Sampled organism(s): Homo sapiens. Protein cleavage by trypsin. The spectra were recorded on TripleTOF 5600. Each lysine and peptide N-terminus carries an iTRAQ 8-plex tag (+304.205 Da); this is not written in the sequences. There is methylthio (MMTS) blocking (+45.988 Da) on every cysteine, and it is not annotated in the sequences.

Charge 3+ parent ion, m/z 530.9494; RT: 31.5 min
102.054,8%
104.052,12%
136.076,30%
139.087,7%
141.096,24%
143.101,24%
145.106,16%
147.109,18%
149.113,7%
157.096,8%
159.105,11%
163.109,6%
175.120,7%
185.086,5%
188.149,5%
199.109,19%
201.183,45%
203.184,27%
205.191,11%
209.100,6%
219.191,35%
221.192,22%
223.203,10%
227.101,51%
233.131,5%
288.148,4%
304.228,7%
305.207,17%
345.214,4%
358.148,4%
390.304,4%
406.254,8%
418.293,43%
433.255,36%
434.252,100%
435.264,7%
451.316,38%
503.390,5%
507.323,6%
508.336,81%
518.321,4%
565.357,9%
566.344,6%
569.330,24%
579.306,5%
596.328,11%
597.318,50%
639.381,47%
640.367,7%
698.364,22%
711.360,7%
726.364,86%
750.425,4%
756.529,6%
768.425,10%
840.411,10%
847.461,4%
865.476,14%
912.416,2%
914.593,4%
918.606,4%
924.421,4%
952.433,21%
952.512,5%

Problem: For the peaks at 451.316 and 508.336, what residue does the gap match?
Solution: The gap equals 57.020 and corresponds to glycine (G), which has a residue mass of 57.021.

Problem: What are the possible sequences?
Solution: EYEPEMGK (firm, 99%)

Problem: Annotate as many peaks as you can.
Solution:
434.25: b1
726.36: b3
508.34: y2
227.10: internal-EP
597.32: b2
639.38: y3
451.32: y1
136.08: imm Y
569.33: a2
698.36: a3
199.11: internal-EP-CO
865.48: y5
104.05: imm M
768.43: y4
102.05: imm E
406.25: a1
579.31: y7++
750.43: y4-H2O
847.46: y5-H2O